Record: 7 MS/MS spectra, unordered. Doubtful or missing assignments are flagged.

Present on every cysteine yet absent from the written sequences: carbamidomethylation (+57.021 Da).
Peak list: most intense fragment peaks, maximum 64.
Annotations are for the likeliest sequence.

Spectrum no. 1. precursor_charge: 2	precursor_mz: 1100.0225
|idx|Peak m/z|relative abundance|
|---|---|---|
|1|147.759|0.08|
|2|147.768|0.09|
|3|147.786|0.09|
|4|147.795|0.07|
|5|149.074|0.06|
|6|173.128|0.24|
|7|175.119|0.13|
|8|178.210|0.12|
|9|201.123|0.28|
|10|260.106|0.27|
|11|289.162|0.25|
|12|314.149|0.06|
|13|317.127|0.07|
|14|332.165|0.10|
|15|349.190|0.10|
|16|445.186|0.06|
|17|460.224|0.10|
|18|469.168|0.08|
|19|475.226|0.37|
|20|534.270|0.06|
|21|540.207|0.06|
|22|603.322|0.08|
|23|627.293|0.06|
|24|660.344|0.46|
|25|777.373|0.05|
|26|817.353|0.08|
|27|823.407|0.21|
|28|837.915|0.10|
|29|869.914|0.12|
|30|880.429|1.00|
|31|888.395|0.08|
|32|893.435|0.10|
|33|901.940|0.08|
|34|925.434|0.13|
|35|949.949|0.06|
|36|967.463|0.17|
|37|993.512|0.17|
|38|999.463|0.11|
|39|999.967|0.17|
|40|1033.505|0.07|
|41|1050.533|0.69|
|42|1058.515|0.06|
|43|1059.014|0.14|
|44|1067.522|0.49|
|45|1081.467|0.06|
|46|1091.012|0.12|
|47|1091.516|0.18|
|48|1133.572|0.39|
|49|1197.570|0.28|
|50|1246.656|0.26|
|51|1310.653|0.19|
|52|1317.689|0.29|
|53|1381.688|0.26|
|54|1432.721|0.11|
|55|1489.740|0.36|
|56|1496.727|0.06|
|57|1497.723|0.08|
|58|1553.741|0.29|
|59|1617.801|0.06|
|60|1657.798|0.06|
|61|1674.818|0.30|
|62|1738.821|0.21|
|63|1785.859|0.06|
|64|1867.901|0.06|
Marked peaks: 175.119 [y1+ +R]; 289.162 [y2+ +N]; 475.226 [y4+ +GE]; 603.322 [y5+ +K]; 660.344 [y6+ +G]; 823.407 [y7+ +Y]; 880.429 [y8+ +G]; 993.512 [y9+ +I]; 1050.533 [y10+ +G]; 1197.570 [y11+ +M[+15.9949]]; 1310.653 [y12+ +L]; 1381.688 [y13+ +A]; 1496.727 [y14+ +D]; 1553.741 [y15+ +G]; 777.373 [y15++]; 1738.821 [y17+ +GQ]; 869.914 [y17++]; 999.463 [y19++ +MQ]; 201.123 [b2+ +SI]; 332.165 [b3+ +M]; 460.224 [b4+ +Q]; 817.353 [b8+]; 888.395 [b9+ +A]; 1033.505 [y10-NH3+]; 1133.572 [y11-CH4SO+]; 1246.656 [y12-CH4SO+]; 1317.689 [y13-CH4SO+]; 1432.721 [y14-CH4SO+]; 1489.740 [y15-CH4SO+]; 1617.801 [y16-CH4SO+]; 1674.818 [y17-CH4SO+]; 837.915 [y17-CH4SO++]; 925.434 [y18-NH3++]; 967.463 [y19-CH4SO++]; 627.293 [b6-H2O+]; 173.128 [a2+]; 1067.522 [p-CH4SO++]; 1091.012 [p-NH3++]; 260.106 [MQ internal]; 314.149 [QGQ internal]; 317.127 [MQG internal]; 349.190 [YGK internal]; 445.186 [MQGQ internal]; 999.967 [y19++ M+1]; 1091.516 [p-NH3++ M+1]; 1497.723 [y14+ M+1]
Match: SIMQGQGDALM[+15.9949]GIGYGKGENR at M+1 (99%)

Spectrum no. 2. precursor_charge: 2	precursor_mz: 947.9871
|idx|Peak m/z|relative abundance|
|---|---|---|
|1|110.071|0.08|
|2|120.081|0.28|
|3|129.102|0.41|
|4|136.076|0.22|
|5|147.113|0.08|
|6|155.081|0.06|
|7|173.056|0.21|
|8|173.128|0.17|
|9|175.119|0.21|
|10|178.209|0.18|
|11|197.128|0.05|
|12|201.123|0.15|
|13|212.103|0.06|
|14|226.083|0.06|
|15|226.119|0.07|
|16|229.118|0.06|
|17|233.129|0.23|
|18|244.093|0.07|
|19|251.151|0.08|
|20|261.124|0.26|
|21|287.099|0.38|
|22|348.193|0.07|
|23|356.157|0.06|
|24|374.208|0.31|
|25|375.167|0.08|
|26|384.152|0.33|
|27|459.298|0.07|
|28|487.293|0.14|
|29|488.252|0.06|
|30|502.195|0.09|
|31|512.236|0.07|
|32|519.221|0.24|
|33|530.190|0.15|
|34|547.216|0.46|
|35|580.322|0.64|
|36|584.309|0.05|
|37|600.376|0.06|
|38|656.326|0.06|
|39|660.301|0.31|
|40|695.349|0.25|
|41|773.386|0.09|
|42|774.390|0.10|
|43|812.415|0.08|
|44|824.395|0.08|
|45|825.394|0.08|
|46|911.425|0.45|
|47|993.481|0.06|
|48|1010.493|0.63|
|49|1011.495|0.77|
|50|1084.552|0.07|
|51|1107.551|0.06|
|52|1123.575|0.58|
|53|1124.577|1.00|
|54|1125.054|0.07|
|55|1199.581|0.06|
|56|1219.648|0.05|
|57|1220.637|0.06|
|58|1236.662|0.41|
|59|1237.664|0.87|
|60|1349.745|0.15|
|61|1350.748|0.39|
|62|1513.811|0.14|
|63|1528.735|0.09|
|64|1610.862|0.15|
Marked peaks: 175.119 [y1+ +R]; 580.322 [y5+]; 695.349 [y6+ +N[+0.9840]]; 824.395 [y7+ +E]; 911.425 [y8+ +S]; 1010.493 [y9+ +V]; 1123.575 [y10+ +I]; 1236.662 [y11+ +L]; 1349.745 [y12+ +L]; 374.208 [PYL internal]; 375.167 [NPY internal]; 487.293 [PYLL internal]; 488.252 [NPYL internal]; 600.376 [PYLLI internal]; 136.076 [immonium Y]; 825.394 [y7+ M+1]; 1011.495 [y9+ M+1]
Match: [+42.0106]-ENPYLLIVSEN[+0.9840]GYGKR (99%)

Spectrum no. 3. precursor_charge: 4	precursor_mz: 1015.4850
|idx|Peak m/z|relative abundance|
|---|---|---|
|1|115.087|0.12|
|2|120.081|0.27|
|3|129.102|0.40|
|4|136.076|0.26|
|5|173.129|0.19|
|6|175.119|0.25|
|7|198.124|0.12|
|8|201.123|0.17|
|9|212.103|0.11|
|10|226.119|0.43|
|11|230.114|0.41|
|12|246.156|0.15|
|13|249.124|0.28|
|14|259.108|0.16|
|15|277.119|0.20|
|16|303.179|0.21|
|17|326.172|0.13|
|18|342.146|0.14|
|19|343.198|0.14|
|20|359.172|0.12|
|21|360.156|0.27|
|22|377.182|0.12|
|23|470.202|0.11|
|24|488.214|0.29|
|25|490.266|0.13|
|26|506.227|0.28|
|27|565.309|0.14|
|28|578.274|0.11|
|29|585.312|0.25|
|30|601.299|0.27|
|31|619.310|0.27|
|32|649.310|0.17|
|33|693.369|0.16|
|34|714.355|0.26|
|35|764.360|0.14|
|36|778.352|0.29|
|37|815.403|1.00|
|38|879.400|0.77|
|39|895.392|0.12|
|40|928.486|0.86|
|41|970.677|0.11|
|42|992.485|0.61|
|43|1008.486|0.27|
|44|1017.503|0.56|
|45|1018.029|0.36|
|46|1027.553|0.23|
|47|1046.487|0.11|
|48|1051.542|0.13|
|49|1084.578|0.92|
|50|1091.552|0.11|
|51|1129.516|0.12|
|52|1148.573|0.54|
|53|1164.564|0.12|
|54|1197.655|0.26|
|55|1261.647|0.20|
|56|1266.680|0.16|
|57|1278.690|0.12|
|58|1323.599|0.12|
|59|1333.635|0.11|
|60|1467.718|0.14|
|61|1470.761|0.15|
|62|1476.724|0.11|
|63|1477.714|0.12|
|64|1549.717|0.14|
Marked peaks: no assignments
Match: unknown

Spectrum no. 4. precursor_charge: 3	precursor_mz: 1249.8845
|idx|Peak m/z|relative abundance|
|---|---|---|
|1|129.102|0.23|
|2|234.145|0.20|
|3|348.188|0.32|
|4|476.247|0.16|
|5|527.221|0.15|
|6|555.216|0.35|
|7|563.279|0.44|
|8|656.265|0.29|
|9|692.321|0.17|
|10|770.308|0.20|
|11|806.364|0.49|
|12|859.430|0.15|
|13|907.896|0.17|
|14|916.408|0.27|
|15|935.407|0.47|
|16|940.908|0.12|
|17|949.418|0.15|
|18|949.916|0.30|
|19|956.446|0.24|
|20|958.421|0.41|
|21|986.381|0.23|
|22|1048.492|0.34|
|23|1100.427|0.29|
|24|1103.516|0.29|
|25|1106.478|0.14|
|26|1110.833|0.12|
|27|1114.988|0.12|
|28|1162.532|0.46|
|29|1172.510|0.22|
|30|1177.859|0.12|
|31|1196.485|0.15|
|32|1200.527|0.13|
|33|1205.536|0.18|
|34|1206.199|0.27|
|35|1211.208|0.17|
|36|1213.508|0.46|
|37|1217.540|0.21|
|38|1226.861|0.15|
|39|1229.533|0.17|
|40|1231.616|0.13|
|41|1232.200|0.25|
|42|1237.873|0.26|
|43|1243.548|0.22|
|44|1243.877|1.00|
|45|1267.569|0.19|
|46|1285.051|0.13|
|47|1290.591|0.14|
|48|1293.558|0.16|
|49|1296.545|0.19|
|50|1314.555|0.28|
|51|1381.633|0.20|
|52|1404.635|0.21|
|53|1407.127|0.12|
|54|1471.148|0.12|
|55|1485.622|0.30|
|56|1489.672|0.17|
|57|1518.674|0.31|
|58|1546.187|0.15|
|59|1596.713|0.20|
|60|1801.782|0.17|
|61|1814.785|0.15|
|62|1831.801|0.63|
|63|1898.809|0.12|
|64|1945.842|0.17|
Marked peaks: no assignments
Match: unassigned

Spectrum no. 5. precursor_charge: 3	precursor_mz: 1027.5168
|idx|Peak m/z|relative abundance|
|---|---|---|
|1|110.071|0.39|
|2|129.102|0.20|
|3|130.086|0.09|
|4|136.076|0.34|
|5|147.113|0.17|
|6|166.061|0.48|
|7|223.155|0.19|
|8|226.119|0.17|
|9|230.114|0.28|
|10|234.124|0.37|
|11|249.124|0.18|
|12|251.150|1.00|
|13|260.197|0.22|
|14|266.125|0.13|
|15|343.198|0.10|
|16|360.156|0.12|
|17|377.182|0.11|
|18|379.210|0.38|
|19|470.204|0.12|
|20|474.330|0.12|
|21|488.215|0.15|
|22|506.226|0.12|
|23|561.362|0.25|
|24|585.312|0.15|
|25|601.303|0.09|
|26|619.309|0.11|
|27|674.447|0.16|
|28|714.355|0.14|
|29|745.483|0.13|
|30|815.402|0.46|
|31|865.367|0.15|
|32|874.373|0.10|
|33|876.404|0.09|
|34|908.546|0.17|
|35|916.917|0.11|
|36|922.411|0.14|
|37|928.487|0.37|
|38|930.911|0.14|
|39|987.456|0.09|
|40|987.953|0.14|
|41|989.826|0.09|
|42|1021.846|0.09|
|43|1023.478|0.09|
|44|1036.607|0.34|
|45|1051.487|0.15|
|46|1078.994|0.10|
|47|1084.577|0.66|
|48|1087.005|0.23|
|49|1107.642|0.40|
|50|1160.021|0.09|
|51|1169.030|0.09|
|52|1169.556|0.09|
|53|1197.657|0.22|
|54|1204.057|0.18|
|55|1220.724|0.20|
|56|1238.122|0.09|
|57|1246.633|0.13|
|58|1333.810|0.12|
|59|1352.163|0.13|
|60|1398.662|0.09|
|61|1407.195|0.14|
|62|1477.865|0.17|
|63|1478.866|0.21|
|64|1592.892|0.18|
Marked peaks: 147.113 [y1+ +K]; 260.197 [y2+ +I]; 474.330 [y4+ +TL]; 561.362 [y5+ +S]; 674.447 [y6+ +I]; 745.483 [y7+ +A]; 908.546 [y8+ +Y]; 1036.607 [y10+ +GA]; 1107.642 [y11+ +A]; 1220.724 [y12+ +L]; 1333.810 [y13+ +L]; 1477.865 [y15+ +GS]; 1592.892 [y16+ +N[+0.9840]]; 989.826 [y28+++]; 251.150 [b2+ +IH]; 379.210 [b3+ +Q]; 874.373 [b16++]; 930.911 [b17++ +L]; 987.456 [b18++ +L]; 1051.487 [b20++ +AG]; 1087.005 [b21++ +A]; 1204.057 [b23++ +YA]; 129.102 [y1-H2O+]; 130.086 [y1-NH3+]; 1407.195 [y27-NH3++]; 865.367 [b16-H2O++]; 1160.021 [b22-NH3++]; 223.155 [a2+]; 1021.846 [p-NH3+++]; 266.125 [HQ internal]; 110.071 [immonium H]; 136.076 [immonium Y]; 987.953 [b18++ M+1]; 1478.866 [y15+ M+1]
Match: IHQNN[+0.9840]GLDTENNHN[+0.9840]GSLLAGAYAISTLIK (65%) / IHQN[+0.9840]NGLDTENNHN[+0.9840]GSLLAGAYAISTLIK (10%) / IHQNNGLDTEN[+0.9840]NHN[+0.9840]GSLLAGAYAISTLIK (10%) / IHQNNGLDTENN[+0.9840]HN[+0.9840]GSLLAGAYAISTLIK (5%)
These differ only in where the modification sits.

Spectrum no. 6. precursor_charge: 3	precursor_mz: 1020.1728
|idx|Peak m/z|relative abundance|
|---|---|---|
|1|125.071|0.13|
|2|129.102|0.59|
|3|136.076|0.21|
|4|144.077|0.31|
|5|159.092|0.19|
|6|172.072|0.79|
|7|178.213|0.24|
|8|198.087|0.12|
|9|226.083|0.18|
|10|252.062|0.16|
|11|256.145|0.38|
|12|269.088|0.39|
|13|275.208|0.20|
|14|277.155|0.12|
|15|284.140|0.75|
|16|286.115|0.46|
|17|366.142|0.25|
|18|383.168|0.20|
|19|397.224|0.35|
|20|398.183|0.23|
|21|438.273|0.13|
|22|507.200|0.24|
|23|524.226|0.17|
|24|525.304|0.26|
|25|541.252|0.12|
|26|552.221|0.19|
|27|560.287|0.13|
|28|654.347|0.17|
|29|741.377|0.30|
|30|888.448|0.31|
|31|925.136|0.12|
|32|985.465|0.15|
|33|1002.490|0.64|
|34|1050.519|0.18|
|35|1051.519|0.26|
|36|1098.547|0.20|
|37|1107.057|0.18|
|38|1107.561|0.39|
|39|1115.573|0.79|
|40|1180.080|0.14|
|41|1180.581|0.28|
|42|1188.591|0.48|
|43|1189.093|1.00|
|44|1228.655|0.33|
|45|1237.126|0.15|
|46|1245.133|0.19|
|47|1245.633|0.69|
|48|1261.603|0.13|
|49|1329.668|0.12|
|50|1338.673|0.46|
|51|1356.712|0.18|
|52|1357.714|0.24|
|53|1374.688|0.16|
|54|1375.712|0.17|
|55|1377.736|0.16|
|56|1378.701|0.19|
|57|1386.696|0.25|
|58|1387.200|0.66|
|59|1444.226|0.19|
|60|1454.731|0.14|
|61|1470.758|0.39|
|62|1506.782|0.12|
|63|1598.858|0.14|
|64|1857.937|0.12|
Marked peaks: 275.208 [y2+ +KK]; 438.273 [y3+ +Y]; 525.304 [y4+ +S]; 654.347 [y5+ +E]; 741.377 [y6+ +S]; 888.448 [y7+ +F]; 1002.490 [y8+ +N]; 1115.573 [y9+ +L]; 1228.655 [y10+ +I]; 1356.712 [y11+ +Q]; 1470.758 [y12+ +N]; 1598.858 [y13+ +K]; 1050.519 [y17++]; 1107.057 [y18++ +L]; 1188.591 [y19++ +Y]; 1245.133 [y20++ +I]; 1386.696 [y22++ +PW]; 1444.226 [y23++ +N[+0.9840]]; 129.102 [y1-H2O+]; 985.465 [y8-NH3+]; 1098.547 [y9-NH3+]; 1180.080 [y19-NH3++]; 1329.668 [y21-NH3++]; 256.145 [PW-CO internal]; 277.155 [IY internal]; 284.140 [PW internal]; 397.224 [PWI internal]; 560.287 [PWIY internal]; 136.076 [immonium Y]; 159.092 [immonium W]; 1107.561 [y18++ M+1]; 1180.581 [y19-NH3++ M+1]; 1189.093 [y19++ M+1]; 1245.633 [y20++ M+1]; 1357.714 [y11+ M+1]; 1387.200 [y22++ M+1]
Match: [+42.0106]-QN[+0.9840]PWIYLNEEEKNQILNFSESYKK at M+1 (90%)

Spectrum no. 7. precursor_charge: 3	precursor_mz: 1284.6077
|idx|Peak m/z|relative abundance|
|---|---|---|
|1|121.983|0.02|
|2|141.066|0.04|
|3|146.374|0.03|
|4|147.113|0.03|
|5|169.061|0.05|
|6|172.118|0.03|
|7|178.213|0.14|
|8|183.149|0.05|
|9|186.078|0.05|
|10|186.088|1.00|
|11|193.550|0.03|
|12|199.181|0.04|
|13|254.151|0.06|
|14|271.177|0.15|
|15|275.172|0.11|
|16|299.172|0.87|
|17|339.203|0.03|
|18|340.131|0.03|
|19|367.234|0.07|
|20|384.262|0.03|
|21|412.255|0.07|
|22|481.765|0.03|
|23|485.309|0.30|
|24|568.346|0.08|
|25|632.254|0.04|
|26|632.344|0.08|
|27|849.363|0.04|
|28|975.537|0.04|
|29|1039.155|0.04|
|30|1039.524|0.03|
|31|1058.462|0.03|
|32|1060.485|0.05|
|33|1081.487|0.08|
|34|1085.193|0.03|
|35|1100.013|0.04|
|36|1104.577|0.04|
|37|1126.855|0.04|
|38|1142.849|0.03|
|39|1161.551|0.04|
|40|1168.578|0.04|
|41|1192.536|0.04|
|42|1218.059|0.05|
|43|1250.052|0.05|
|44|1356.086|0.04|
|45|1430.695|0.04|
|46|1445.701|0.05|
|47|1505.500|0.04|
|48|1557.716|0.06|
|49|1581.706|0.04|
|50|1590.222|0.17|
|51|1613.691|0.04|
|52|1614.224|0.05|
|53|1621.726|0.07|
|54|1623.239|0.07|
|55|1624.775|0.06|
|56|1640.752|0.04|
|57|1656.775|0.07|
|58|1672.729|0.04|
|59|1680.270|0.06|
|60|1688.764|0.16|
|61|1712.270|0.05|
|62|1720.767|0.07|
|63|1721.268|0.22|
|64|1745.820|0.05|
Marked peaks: no assignments
Match: unassigned

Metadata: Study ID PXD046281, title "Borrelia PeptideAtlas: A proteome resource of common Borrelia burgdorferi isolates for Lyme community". Organism: Borreliella burgdorferi. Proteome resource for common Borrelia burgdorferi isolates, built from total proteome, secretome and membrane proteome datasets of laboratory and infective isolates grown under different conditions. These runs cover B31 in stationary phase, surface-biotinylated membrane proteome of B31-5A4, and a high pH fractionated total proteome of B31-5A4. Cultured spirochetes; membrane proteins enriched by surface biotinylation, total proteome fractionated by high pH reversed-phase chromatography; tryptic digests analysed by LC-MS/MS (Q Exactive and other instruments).